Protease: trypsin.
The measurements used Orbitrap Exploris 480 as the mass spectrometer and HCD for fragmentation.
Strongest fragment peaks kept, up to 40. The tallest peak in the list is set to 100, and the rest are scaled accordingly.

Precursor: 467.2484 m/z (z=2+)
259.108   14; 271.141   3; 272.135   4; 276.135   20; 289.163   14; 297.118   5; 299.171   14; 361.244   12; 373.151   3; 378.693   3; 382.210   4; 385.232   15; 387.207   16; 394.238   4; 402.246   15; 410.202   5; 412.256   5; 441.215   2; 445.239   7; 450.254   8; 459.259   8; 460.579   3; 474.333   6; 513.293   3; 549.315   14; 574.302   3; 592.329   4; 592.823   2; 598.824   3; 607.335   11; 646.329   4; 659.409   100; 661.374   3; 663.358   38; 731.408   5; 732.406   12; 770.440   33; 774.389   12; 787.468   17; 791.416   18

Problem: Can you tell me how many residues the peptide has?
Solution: 8 residues long.

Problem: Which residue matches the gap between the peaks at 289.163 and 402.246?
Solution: Subtraction gives 113.083, which matches the residue mass of leucine or isoleucine (L/I) (113.084).

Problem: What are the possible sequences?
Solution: AAQNFLNR (0.99)

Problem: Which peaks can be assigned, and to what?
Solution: {"289.163": "y2", "402.246": "y3", "549.315": "y4", "663.358": "y5", "791.416": "y6", "271.141": "b3", "272.135": "y2-NH3", "646.329": "y5-NH3", "774.389": "y6-NH3"}
Probably mixed in: FQGQIITK, charge 2, m/z 467.77; its peaks: b2 276.135, y3 361.244, y4 474.333, b5 574.302, y6 659.409, y7 787.468